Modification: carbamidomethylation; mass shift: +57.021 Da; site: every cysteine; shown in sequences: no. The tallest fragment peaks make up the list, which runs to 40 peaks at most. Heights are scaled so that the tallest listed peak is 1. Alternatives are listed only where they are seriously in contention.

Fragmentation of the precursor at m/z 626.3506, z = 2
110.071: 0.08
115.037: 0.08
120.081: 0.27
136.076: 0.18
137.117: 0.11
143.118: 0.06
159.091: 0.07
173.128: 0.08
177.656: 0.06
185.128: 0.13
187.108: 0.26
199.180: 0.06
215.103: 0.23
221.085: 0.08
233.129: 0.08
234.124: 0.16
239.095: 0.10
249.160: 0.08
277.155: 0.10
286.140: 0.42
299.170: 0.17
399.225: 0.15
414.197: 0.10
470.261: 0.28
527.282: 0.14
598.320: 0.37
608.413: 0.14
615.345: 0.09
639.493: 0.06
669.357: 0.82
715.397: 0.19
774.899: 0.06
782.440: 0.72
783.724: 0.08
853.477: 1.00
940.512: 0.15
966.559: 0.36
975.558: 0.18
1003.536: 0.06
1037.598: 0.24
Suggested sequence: DVALALAALDGGR[Label:13C(6)15N(4)]
Conf.: 99%
Elemental formula: C47[13C]6H92N12[15N]4O18
Monoisotopic mass: 1250.6858 Da
Precursor mass error: +0.7 ppm
Bond coverage: 10 of 12
Source protein: Lysophospholipid acyltransferase LPCAT4 (LPCAT4, Q643R3)
Residues the ladder does not order: D1-V2
Peaks accounted for: y1 = 185.128, a2 = 187.108, b2 = 215.103, b3 = 286.140, y3 = 299.170, b4 = 399.225, y4 = 414.197, b5 = 470.261, y5 = 527.282, y6 = 598.320, y7 = 669.357, y8 = 782.440, y9 = 853.477, y10 = 966.559, y11 = 1037.598

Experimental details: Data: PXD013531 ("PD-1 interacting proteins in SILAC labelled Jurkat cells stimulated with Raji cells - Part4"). The sample was obtained from Homo sapiens. Sample details: strain: Jurkat T cells with heavy-labelled Raji B cells; material: PD-1-OST affinity-purified complexes from cell lysate; extract: Strep-Tactin affinity purification. The proteins underwent trypsin digestion. MS used: Orbitrap Fusion Lumos. Peaks come from MaxQuant's processed lists, in which most multiply charged fragments are given as 1+.